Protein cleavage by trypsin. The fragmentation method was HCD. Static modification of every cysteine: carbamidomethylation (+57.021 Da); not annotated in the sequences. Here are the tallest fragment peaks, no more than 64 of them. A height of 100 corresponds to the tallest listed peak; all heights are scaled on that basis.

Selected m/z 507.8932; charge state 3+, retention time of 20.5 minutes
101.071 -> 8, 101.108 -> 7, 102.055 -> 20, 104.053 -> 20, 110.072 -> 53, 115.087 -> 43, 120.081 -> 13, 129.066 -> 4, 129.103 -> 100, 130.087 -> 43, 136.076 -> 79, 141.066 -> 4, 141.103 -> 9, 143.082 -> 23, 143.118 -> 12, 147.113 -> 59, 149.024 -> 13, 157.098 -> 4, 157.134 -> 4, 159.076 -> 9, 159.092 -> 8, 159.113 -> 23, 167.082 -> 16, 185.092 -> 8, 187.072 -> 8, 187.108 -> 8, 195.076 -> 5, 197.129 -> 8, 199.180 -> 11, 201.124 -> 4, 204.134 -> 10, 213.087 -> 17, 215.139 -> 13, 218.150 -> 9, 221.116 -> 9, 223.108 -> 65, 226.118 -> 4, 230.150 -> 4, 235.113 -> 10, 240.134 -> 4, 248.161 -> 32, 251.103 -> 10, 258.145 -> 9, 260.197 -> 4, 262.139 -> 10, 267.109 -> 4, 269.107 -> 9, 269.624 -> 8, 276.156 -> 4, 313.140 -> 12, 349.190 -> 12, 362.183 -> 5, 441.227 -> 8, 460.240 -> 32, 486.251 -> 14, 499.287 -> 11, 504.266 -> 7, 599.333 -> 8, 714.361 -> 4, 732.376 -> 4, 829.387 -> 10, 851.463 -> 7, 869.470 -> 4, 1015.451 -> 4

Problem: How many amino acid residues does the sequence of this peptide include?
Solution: 14 amino acid residues.

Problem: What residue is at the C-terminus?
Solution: K, that is, lysine.

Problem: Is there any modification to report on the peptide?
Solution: No.

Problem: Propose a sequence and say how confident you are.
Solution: AASYNGEDDLHMAK, very strong

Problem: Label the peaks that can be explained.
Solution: 129.103 -> y1-H2O; 136.076 -> immonium Y; 147.113 -> y1; 110.072 -> immonium H; 130.087 -> y1-NH3; 115.087 -> a2; 143.082 -> b2; 104.053 -> immonium M; 102.055 -> immonium E; 486.251 -> y4; 349.190 -> y3; 829.387 -> y7; 235.113 -> y4-NH3++; 218.150 -> y2; 599.333 -> y5; 101.108 -> immonium K; 201.124 -> y2-NH3; 1015.451 -> y9; 714.361 -> y6